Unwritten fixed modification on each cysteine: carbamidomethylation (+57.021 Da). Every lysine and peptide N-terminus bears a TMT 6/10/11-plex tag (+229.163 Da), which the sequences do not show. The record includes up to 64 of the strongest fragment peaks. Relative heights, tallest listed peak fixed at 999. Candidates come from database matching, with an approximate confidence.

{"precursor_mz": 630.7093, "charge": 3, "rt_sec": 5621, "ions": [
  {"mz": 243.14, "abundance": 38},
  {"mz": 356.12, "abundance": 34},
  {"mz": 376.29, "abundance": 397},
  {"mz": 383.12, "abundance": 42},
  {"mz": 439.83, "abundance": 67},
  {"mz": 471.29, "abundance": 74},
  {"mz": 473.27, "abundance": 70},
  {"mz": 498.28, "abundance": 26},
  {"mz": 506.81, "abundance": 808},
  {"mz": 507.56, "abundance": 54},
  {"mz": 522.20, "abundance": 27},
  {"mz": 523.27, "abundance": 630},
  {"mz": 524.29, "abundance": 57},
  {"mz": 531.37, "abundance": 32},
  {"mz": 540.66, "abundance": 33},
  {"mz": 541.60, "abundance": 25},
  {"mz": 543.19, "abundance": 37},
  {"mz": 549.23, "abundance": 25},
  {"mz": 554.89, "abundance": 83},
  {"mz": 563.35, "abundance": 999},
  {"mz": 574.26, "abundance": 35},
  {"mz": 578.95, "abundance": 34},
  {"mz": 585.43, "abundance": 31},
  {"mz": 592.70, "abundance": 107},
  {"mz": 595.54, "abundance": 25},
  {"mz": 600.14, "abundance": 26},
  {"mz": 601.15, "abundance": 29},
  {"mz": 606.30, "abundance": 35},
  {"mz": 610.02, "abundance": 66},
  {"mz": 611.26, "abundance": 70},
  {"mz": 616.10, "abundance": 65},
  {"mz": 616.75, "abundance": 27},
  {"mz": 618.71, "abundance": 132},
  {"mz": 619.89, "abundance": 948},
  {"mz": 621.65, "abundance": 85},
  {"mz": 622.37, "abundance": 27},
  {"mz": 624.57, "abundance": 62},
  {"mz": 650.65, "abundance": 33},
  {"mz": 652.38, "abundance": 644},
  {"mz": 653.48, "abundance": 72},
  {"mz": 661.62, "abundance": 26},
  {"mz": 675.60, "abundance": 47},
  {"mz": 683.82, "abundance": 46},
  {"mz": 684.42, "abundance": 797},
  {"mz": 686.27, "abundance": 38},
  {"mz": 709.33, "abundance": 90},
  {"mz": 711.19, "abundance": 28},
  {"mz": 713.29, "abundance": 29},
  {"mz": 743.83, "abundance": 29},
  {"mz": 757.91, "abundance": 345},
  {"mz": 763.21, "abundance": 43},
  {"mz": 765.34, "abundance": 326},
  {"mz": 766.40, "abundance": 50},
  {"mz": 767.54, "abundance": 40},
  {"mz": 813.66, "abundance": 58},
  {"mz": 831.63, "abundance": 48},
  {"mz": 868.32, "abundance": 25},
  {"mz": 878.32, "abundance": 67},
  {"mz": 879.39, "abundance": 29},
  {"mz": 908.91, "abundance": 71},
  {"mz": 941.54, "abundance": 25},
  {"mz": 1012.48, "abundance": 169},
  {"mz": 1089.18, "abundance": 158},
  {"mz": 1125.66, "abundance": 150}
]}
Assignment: ELLQNNALLEFK
Confidence: 0.99
Lower-ranked matches: n/a
Modified residues: only the fixed ones | Calculated mass: 1889.1028 Da | Precursor mass error: +1.7 ppm | Bonds covered: 8 of 11 | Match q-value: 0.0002 | From protein: G-protein-signaling modulator 2 (Gpsm2, Q8VDU0) | Measured neutral mass: 1889.106 Da | Residues the ladder does not order: E1-L3
Interpreted peaks:
m/z 376.29: y1
m/z 471.29: b6^2
m/z 506.81: b7^2
m/z 523.27: y2
m/z 524.29: y2 iso1
m/z 563.35: b8^2
m/z 585.43: b3
m/z 619.89: b9^2
m/z 652.38: y3
m/z 684.42: b10^2
m/z 713.29: b4
m/z 757.91: b11^2
m/z 765.34: y4
m/z 941.54: b6
m/z 1012.48: b7
m/z 1125.66: b8

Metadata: The sample was sourced from Mus musculus. Liver lysed in urea/EPPS, reduced, alkylated, Lys-C/trypsin digested, TMT11plex labelled with pooled reference channel, basic pH reversed-phase fractionation (12 of 24 fractions), nanoLC on Accucore C18, Orbitrap Fusion Lumos SPS-MS3. Sample details: material: liver; strain: Collaborative Cross inbred strains (mixed); mixed: 10 Collaborative Cross mice of both sexes plus pooled reference channel. Enzyme: trypsin. For these measurements the instrument was Orbitrap Fusion Lumos and fragmentation was done by CID. Fragments were measured at unit resolution, so match them within 0.5 m/z.